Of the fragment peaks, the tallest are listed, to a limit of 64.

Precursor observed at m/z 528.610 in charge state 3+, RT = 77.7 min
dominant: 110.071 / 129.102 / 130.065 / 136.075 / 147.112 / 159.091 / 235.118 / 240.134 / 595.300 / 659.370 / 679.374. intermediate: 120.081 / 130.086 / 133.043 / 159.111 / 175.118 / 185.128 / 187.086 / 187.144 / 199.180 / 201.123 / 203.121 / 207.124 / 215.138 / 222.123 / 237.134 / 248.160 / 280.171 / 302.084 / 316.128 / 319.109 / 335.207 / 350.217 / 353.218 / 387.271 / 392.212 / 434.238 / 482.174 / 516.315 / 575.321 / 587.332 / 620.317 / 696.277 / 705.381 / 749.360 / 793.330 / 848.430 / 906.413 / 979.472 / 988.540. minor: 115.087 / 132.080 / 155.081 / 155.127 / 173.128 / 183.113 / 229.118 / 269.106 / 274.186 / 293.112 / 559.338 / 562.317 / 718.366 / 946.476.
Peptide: EKLPHMVEWWTK
Assignment confidence: 90%
Mods: none
Calculated mass: 1582.7966 Da
Cleavages seen: 7 of 11
Protein match: 7-methylguanosine phosphate-specific 5'-nucleotidase (NT5C3B, Q969T7)
Residues: 97-108
Taxon: Homo sapiens
Neutral mass: 1582.808 Da
Order taken from the database: E1-H5
Fragment ions: 110.071 -> imm(H), 129.102 -> y1-18, 130.086 -> y1-17, 147.112 -> y1, 159.091 -> imm(W), 240.134 -> b2-18, 248.160 -> y2, 353.218 -> b3-18, 434.238 -> y3, 587.332 -> b5-18, 620.317 -> y4, 718.366 -> b6-18, 749.360 -> y5, 848.430 -> y6, 946.476 -> b8-18, 979.472 -> y7
Apparently also in the isolation window: VHLMNPMVPGLTGSK [z=3] - 237.134 -> b2, 350.217 -> b3, 392.212 -> y4, 562.317 -> y6, 595.300 -> b5, 659.370 -> y7

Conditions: Material from Homo sapiens was analysed. Experimental condition: material: cultured cells; fraction: HILIC fraction 10. Peptides were produced with trypsin as the protease. MS/MS fragmentation: HCD.